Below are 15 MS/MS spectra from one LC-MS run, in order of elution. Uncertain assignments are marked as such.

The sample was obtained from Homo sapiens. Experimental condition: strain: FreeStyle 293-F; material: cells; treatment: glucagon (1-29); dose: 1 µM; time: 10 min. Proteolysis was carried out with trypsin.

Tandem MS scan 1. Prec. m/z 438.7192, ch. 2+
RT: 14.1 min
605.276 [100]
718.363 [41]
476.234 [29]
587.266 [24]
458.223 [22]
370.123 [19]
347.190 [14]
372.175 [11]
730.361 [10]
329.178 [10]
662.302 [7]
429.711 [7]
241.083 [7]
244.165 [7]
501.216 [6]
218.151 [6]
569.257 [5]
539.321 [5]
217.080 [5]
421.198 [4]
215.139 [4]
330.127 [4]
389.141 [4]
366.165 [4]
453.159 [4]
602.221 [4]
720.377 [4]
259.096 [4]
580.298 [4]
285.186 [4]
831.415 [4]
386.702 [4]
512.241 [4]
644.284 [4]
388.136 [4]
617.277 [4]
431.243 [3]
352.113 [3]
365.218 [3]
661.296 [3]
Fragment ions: 218.151 = y2 | 244.165 = a2 | 329.178 = y3-18 | 330.127 = int(EEA) | 347.190 = y3 | 370.123 = int(EEE-18) | 372.175 = int(LEE) | 388.136 = int(EEE) | 429.711 = parent-18(2+) | 458.223 = y4-18 | 476.234 = y4 | 501.216 = int(LEEE) | 512.241 = b4-18 | 587.266 = y5-18 | 605.276 = y5 | 718.363 = y6
Rank 1: (cam)-TLEEEAK [70%]; or another sequence or form [30%]

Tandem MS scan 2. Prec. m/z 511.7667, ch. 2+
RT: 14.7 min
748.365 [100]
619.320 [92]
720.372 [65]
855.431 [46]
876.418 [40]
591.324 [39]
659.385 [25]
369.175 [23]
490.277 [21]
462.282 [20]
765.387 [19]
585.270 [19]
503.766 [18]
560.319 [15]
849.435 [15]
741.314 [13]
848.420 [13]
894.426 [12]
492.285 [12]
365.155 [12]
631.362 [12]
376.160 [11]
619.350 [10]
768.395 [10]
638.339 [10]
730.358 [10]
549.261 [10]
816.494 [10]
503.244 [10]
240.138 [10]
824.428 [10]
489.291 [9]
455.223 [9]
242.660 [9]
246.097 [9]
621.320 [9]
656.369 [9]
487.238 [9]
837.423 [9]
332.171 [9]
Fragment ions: none
Rank 1: no reliable match

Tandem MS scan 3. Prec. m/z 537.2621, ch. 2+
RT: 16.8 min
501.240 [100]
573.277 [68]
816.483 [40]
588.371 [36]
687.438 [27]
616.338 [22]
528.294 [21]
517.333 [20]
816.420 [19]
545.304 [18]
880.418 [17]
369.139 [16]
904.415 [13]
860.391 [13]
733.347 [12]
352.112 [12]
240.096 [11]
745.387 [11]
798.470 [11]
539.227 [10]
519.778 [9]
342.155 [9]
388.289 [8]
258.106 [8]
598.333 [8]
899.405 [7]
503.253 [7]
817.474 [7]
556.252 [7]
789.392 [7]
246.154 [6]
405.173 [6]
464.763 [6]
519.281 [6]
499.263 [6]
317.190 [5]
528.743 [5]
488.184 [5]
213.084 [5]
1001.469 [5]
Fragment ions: 240.096 = b2-18 | 246.154 = y2 | 258.106 = b2 | 317.190 = y3 | 503.253 = y4 | 528.743 = parent-17(2+) | 598.333 = y5-18 | 616.338 = y5 | 745.387 = y6 | 816.420 = y7 | 899.405 = b8
Rank 1: EQAELE(cam)AAR [90%]
Source protein: Plectin (PLEC, Q15149) | Location: 2100-2108

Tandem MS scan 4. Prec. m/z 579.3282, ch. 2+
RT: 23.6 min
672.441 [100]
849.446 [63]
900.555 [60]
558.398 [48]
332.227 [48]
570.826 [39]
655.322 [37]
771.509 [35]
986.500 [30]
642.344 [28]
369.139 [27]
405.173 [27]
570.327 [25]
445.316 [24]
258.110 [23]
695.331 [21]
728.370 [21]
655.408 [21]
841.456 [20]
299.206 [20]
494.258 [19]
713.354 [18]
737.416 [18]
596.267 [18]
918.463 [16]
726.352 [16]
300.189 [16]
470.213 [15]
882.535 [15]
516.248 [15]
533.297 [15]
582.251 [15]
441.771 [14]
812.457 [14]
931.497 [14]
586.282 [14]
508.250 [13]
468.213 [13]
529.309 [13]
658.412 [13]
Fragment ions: 258.110 = b2 | 299.206 = int(LK(cam)) | 332.227 = y2 | 369.139 = b3-18 | 441.771 = y7-18(2+) | 445.316 = y3 | 468.213 = b4-18 | 558.398 = y4 | 570.327 = parent-18(2+) | 570.826 = parent-17(2+) | 582.251 = b5-18 | 655.408 = y5-17 | 672.441 = y5 | 695.331 = b6-18 | 713.354 = b6 | 771.509 = y6 | 882.535 = y7-18 | 900.555 = y7
Rank 1: EQEVNILK(cam)K [70%]; or EQEVNILKK(cam) [5%]; or another sequence or form [25%]
The site of the modification is ambiguous.

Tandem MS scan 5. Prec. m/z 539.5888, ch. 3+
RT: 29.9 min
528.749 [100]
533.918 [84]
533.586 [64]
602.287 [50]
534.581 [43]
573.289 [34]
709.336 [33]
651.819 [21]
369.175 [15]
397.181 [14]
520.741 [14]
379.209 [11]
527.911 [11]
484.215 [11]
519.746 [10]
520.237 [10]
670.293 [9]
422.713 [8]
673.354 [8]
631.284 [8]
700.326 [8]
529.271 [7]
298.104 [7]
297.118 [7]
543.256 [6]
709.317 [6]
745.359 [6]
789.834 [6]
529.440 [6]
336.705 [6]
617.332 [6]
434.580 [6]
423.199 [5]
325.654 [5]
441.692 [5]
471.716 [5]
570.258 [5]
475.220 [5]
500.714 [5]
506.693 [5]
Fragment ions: 297.118 = b3-18 | 298.104 = b3-17 | 379.209 = y3 | 422.713 = y6(2+) | 471.716 = y7-17(2+) | 484.215 = int(PDRD) | 519.746 = y8-18(2+) | 520.237 = y8-17(2+) | 528.749 = y8(2+) | 533.586 = parent-18(3+) | 533.918 = parent-17(3+) | 543.256 = b5-18 | 573.289 = y4 | 602.287 = y9(2+) | 651.819 = y10(2+) | 700.326 = y11-18(2+) | 709.336 = y11(2+)
Rank 1: QADVFPDRDH(cam)FGR [75%]; or another sequence or form [25%]

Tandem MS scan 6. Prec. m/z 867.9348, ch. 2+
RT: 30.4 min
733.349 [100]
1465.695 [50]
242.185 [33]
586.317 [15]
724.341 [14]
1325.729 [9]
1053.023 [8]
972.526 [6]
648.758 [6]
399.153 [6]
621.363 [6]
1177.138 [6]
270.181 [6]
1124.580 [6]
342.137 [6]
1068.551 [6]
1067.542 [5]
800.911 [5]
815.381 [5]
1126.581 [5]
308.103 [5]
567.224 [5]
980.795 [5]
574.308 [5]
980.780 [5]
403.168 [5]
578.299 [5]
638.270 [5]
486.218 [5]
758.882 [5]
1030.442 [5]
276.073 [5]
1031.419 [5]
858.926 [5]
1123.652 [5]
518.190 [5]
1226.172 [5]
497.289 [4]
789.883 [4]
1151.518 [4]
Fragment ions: 242.185 = a2 | 270.181 = b2 | 399.153 = int(PEDG) | 586.317 = y5 | 724.341 = y14-18(2+) | 733.349 = y14(2+) | 789.883 = y15(2+) | 858.926 = parent-18(2+) | 1067.542 = y10 | 1068.551 = y10 13C | 1124.580 = y11 | 1465.695 = y14
Rank 1: (cam)-VIPEDGPAAQNPENVK [40%]; or another sequence or form [60%]

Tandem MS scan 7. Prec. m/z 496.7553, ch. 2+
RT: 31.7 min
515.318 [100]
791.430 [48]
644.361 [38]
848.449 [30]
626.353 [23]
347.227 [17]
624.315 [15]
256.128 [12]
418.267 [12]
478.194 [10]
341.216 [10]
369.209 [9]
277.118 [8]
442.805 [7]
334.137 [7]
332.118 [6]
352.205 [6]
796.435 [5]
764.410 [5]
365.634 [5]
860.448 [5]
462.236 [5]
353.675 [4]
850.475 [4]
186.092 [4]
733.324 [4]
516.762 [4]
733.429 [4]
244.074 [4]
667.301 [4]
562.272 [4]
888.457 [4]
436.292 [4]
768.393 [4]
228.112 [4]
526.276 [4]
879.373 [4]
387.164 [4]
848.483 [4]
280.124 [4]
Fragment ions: 256.128 = int(PAS) | 277.118 = int(FE) | 334.137 = int(GFE) | 347.227 = y3 | 418.267 = y4 | 478.194 = b4 | 515.318 = y5 | 626.353 = y6-18 | 644.361 = y6 | 733.324 = b7 | 791.430 = y7 | 848.449 = y8
Rank 1: (cam)-SGFEPASLK [85%]; or another sequence or form [15%]
Source protein: Myosin-9 (MYH9, P35579) | Location: 39-47

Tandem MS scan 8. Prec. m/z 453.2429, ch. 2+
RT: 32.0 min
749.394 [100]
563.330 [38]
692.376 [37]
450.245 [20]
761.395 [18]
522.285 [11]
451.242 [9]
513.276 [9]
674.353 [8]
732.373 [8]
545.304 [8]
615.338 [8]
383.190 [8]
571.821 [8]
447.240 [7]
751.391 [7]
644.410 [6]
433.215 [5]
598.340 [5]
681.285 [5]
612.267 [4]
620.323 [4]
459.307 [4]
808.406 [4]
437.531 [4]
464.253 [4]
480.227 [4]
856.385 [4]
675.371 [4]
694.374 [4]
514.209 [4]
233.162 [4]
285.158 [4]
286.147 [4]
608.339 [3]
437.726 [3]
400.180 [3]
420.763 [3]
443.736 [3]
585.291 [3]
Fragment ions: 286.147 = y2-17 | 433.215 = y3-17 | 450.245 = y3 | 563.330 = y4 | 674.353 = y5-18 | 692.376 = y5 | 732.373 = y6-17 | 749.394 = y6
Rank 1: (cam)-VGELFQR [85%]; or another sequence or form [15%]
Source protein: Alpha-internexin (INA, Q16352) | Location: 139-145

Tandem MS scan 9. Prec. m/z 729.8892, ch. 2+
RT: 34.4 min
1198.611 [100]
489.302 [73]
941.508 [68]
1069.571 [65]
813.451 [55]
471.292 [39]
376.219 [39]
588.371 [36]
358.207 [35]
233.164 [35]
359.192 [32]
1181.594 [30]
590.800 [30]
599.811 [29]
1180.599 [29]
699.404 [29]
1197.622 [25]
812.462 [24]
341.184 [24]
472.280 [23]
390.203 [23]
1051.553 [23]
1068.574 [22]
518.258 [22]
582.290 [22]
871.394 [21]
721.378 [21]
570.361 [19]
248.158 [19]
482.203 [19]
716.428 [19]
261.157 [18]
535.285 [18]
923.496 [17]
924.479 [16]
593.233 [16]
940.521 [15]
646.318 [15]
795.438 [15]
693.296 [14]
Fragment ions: 233.164 = a2 | 248.158 = y2 | 261.157 = b2 | 358.207 = y3-18 | 359.192 = y3-17 | 376.219 = y3 | 390.203 = b3 | 471.292 = y4-18 | 472.280 = y4-17 | 489.302 = y4 | 518.258 = b4 | 535.285 = y9(2+) | 570.361 = y5-18 | 588.371 = y5 | 590.800 = y10-18(2+) | 599.811 = y10(2+) | 646.318 = b5 | 699.404 = y6-17 | 716.428 = y6 | 721.378 = parent-17(2+) | 795.438 = y7-18 | 813.451 = y7 | 871.394 = b7 | 923.496 = y8-18 | 924.479 = y8-17 | 941.508 = y8 | 1051.553 = y9-18 | 1069.571 = y9 | 1180.599 = y10-18 | 1181.594 = y10-17 | 1198.611 = y10
Rank 1: FLEQQN(-nh3)QVLQTK [70%]; or another sequence or form [30%]

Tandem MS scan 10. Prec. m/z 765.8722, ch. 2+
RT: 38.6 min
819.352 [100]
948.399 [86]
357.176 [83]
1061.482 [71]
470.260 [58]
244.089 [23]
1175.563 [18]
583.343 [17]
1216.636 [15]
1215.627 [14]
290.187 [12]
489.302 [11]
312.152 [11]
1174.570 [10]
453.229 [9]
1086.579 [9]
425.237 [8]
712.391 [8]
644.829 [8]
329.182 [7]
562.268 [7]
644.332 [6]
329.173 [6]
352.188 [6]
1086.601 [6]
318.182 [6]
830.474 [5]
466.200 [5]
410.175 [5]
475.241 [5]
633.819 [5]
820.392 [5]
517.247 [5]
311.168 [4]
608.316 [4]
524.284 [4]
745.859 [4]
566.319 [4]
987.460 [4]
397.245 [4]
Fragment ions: 244.089 = b2 | 329.182 = a3 | 357.176 = b3 | 410.175 = y6(2+) | 470.260 = b4 | 475.241 = y3 | 562.268 = y4 | 583.343 = b5 | 644.332 = y10(2+) | 644.829 = y10(2+) 13C | 712.391 = b6 | 819.352 = y6 | 948.399 = y7 | 1061.482 = y8 | 1174.570 = y9 | 1175.563 = b10-18
Rank 1: (cam)-ADLLLEPC(cam)SHYR [65%]; or AD(cam)LLLEPC(cam)SHYR [10%]; or another sequence or form [25%]
The site of the modification is ambiguous.

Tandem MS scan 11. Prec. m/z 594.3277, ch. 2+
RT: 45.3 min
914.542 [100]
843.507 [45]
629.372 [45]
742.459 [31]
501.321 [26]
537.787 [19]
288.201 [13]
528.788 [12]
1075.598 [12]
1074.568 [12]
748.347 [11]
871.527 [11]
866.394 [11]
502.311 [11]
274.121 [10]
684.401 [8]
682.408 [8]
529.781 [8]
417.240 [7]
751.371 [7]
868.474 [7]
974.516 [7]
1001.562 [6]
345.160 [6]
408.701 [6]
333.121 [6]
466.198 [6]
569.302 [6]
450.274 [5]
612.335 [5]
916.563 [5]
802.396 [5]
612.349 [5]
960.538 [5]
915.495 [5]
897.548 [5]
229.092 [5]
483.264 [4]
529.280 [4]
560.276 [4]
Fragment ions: 274.121 = b2 | 288.201 = y2 | 333.121 = int(C(cam)AT) | 345.160 = b3 | 501.321 = y4 | 528.788 = y9-18(2+) | 529.280 = y9-17(2+) | 537.787 = y9(2+) | 612.349 = y5-17 | 629.372 = y5 | 742.459 = y6 | 843.507 = y7 | 914.542 = y8 | 1074.568 = y9
Rank 1: LC(cam)ATLQNVLR [99%]
Source protein: Importin subunit beta-1 (KPNB1, Q14974) | Location: 584-593

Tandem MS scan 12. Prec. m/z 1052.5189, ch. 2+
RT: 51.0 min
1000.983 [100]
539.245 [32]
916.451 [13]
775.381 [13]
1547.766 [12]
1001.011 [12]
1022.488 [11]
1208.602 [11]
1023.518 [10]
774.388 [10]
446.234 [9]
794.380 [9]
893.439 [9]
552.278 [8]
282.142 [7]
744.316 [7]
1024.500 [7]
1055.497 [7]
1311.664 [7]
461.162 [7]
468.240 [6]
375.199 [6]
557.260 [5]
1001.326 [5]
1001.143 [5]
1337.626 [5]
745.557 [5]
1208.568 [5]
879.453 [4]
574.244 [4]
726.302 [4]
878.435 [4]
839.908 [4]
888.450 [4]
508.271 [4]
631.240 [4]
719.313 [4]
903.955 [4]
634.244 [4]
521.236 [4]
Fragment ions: 282.142 = b2-18 | 539.245 = b4-18 | 552.278 = y4 | 557.260 = b4 | 774.388 = y13(2+) | 794.380 = y6 | 878.435 = b7-18 | 893.439 = y7 | 1022.488 = y8 | 1208.602 = y10 | 1337.626 = y11 | 1547.766 = y13
Rank 1: (cam)-EIQEPLESVEVNQETFR [30%]; or another sequence or form [70%]

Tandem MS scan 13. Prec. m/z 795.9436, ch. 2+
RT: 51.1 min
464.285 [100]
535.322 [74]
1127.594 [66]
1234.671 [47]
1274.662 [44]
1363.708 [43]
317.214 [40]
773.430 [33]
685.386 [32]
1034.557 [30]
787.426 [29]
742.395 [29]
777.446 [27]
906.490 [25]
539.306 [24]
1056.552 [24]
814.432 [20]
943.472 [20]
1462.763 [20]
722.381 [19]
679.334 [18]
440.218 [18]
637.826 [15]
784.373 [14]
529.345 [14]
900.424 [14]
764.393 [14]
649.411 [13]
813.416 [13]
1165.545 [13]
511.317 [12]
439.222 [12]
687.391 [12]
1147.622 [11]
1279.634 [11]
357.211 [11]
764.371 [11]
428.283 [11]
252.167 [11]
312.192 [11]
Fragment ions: none
Rank 1: not identified

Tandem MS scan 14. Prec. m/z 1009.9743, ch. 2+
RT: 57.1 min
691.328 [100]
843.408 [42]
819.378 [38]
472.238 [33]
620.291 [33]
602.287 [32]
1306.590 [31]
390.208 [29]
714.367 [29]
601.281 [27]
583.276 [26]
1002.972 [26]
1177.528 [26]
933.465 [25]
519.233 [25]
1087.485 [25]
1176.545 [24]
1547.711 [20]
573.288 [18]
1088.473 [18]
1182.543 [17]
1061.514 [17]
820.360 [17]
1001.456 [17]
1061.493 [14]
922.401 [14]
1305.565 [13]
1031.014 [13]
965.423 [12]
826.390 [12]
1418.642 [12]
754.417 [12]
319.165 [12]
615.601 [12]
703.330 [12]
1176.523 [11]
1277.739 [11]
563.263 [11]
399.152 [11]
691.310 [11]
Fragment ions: 472.238 = b4 | 519.233 = y4 | 573.288 = a5 | 583.276 = b5-18 | 601.281 = b5 | 602.287 = y5-18 | 620.291 = y5 | 691.328 = y6 | 714.367 = b6 | 819.378 = y7 | 826.390 = b7-17 | 843.408 = b7 | 1001.456 = parent-17(2+) | 1061.514 = y9 | 1087.485 = b9 | 1176.545 = y10 | 1182.543 = b10-18 | 1305.565 = y11 | 1418.642 = y12 | 1547.711 = y13
Rank 1: TQLEELEDELQATE(cam)DAK [40%]; or TQLEELEDELQATED(cam)AK [35%]; or another sequence or form [25%]
The site of the modification is ambiguous.

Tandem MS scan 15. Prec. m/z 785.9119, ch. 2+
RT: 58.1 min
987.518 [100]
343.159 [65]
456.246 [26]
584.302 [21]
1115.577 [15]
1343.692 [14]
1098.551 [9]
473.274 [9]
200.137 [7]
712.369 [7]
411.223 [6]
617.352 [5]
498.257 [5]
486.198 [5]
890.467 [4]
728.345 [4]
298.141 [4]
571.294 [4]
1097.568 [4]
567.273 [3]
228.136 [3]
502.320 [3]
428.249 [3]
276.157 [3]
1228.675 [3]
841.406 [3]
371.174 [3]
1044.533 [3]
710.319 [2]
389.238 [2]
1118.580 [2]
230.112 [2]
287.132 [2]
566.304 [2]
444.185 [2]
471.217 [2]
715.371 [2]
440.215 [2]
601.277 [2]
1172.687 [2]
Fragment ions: none
Rank 1: no confident match